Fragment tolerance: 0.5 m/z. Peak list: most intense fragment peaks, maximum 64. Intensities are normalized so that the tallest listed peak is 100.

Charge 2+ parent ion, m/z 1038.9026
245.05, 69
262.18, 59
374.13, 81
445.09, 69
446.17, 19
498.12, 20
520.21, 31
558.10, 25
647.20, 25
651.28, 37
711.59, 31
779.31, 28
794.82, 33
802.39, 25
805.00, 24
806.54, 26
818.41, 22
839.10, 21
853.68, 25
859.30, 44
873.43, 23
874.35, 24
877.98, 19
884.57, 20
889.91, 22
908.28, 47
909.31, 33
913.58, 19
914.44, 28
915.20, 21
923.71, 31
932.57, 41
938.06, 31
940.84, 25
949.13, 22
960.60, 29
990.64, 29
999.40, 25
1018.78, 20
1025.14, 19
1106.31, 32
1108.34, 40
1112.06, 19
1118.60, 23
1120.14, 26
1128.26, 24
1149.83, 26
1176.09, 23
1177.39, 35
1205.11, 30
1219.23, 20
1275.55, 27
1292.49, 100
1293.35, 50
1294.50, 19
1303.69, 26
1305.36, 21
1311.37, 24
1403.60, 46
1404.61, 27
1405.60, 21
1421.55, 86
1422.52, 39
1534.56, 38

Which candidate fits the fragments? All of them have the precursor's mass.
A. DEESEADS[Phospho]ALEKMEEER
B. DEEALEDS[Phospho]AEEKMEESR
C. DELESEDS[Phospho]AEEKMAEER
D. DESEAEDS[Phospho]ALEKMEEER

Option B: DEEALEDS[Phospho]AEEKMEESR.

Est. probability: 99%
What each peak is: 245.05 (b2); 262.18 (y2); 374.13 (b3); 445.09 (b4); 446.17 (b4 isotope); 520.21 (y4); 558.10 (b5); 651.28 (y5); 779.31 (y6); 794.82 (b14-H3PO4^2); 802.39 (b7); 859.30 (b15-H3PO4^2); 908.28 (y7 or b15^2); 932.57 (y16-H3PO4^2); 1108.34 (y9); 1177.39 (y10-H3PO4); 1275.55 (y10); 1292.49 (y11-H3PO4); 1293.35 (y11-H3PO4 isotope); 1421.55 (y12-H3PO4); 1422.52 (y12-H3PO4 isotope); 1534.56 (y13-H3PO4)